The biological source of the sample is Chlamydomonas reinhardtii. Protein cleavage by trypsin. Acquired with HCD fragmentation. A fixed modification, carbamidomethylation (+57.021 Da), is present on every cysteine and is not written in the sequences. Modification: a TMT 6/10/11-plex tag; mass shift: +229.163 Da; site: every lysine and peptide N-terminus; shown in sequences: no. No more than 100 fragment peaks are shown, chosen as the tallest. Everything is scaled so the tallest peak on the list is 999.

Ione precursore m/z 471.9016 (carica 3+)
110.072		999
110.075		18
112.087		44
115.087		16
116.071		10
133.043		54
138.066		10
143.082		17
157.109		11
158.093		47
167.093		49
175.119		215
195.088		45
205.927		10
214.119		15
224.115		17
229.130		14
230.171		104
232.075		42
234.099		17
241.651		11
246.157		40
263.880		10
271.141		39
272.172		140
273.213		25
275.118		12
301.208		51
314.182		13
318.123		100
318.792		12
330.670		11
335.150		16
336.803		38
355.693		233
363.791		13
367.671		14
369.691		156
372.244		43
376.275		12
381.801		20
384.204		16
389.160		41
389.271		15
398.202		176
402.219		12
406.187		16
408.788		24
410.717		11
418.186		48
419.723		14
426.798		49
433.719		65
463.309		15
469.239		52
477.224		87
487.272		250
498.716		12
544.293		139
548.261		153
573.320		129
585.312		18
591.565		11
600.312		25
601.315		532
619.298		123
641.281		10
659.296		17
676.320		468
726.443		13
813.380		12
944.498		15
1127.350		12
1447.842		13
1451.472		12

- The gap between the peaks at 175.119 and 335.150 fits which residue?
  The residue matching the gap of 160.031 is cysteine (C) with carbamidomethylation, residue mass 160.031.

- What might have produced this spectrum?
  {"AADGGHGAAAACR": "99%"}

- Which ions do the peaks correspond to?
  Imm-H = 110.07 | Imm-R-NH3 = 112.09 | internal AA-CO = 115.09 | Imm-C(cam) = 133.04 | internal AA = 143.08 | y1-H2O = 157.11 | y1-NH3 = 158.09 | internal GH-CO = 167.09 | y1 = 175.12 | internal GH = 195.09 | internal AAA = 214.12 | tag ion = 230.17 | internal AC = 232.08 | internal GAAA = 271.14 | a1 = 273.21 | b1 = 301.21 | y2-NH3 = 318.12 | y2 = 335.15 | b6++ = 369.69 | b2 = 372.24 | y3-NH3 = 389.16 | b7++ = 398.20 | y3 = 406.19 | b8++ = 433.72 | b9++ = 469.24 | y4 = 477.22 | b3 = 487.27 | b4 = 544.29 | y5 = 548.26 | a5 = 573.32 | b5 = 601.32 | y6 = 619.30 | y7-NH3 = 659.30 | y7 = 676.32 | y8 = 813.38

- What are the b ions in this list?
  b1, b2, b3, b4, b5, b6, b7, b8 and b9.

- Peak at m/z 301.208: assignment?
  m/z 301.208 is labelled b1, which refers to the first residue (A), charge 1+.

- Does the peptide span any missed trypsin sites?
  Count: 0.

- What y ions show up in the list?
  y1, y2, y3, y4, y5, y6, y7 and y8.